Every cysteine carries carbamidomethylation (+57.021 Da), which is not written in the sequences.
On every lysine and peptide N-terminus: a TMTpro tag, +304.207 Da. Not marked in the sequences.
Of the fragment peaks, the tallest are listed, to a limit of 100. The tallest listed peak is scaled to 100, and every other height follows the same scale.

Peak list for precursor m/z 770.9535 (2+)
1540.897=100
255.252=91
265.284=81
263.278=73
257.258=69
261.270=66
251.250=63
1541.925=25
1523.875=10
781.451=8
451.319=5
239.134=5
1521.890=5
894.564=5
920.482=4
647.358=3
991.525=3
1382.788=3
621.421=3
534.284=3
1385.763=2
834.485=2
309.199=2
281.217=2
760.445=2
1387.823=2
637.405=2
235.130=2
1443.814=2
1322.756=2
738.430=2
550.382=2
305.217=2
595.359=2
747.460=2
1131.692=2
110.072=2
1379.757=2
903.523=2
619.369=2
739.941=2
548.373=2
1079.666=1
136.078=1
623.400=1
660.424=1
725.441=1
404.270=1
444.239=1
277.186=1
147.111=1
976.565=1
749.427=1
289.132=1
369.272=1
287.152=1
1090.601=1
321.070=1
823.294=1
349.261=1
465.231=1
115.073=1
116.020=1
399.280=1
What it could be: {"DNLICAVK": 0.65}
Peak assignments: 451.319 (y1); 534.284 (b2); 550.382 (y2); 619.369 (a3); 621.421 (y3); 647.358 (b3); 760.445 (b4); 781.451 (y4); 920.482 (b5); 991.525 (b6); 1090.601 (b7); 1540.897 (precursor)

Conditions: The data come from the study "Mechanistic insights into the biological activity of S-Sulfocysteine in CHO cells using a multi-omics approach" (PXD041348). The specimen is from Cricetulus griseus. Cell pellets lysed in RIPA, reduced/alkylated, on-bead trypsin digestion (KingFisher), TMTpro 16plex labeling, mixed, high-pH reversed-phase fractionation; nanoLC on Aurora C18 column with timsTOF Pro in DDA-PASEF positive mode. The sample: run type: fraction series; strain: CHO-K1 GS; material: cells; extract: tryptic peptides, high pH reversed-phase fraction; fraction: fraction 3. The proteins were cleaved with trypsin. Acquisition was done on timsTOF Pro.